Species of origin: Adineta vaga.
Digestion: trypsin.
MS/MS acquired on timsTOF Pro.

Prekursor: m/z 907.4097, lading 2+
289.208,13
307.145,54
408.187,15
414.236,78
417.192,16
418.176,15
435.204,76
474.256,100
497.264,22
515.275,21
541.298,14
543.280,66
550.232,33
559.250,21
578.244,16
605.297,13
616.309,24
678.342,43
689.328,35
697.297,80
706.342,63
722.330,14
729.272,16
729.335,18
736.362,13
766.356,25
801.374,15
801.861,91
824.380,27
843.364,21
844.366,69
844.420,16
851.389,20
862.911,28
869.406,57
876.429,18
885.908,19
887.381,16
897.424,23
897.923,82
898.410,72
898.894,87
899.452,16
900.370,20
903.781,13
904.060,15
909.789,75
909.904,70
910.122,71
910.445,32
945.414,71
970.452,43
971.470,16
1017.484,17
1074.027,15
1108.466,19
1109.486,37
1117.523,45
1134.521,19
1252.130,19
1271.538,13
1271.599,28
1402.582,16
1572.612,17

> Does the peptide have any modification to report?
Yes, namely carbamidomethylation on C13.

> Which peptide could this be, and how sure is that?
KIGDEYYTFFDQC[+57.0215]K
Conf.: 99%

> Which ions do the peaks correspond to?
y2	307.15
y3	435.20
y4	550.23
y5	697.30
y6	844.37
y7	945.41
y8	1108.47
y9	1271.54
y13(2+)	843.36
b4	414.24
b5	543.28
b6	706.34
b7	869.41
b8	970.45
b9	1117.52
y3-H2O	417.19
y3-NH3	418.18
b7-H2O	851.39
precursor-H2O(2+)	898.41
precursor-NH3(2+)	898.89